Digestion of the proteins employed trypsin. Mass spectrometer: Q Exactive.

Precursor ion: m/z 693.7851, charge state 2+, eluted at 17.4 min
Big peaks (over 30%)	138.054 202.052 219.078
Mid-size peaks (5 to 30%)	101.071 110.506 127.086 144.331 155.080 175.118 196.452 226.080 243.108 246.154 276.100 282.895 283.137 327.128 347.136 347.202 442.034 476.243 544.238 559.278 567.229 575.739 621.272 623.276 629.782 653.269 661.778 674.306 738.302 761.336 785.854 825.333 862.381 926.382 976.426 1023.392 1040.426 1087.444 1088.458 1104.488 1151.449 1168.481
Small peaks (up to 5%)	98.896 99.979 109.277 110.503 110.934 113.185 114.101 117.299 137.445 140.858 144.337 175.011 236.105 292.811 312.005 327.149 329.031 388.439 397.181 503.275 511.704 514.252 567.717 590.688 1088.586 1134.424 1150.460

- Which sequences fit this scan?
  AM[Oxidation]QNTSDM[Oxidation]ETAR
How sure: 99%

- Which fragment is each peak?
  101.071 Q immonium; 155.080 b2-CH4SO; 175.118 y1; 219.078 b2; 246.154 y2; 283.137 b3-CH4SO; 347.136 b3; 347.202 y3; 397.181 b4-CH4SO; 476.243 y4; 559.278 y5-CH4SO; 575.739 y10-H2O 2+; 623.276 y5; 661.778 prec-CH4SO 2+; 674.306 y6-CH4SO; 738.302 y6; 761.336 y7-CH4SO; 825.333 y7; 862.381 y8-CH4SO; 926.382 y8; 976.426 y9-CH4SO; 1023.392 y9-NH3; 1040.426 y9; 1104.488 y10-CH4SO; 1151.449 y10-NH3; 1168.481 y10

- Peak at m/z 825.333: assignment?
  m/z 825.333 is y7: the last 7 residues (SDMETAR), charge 1+.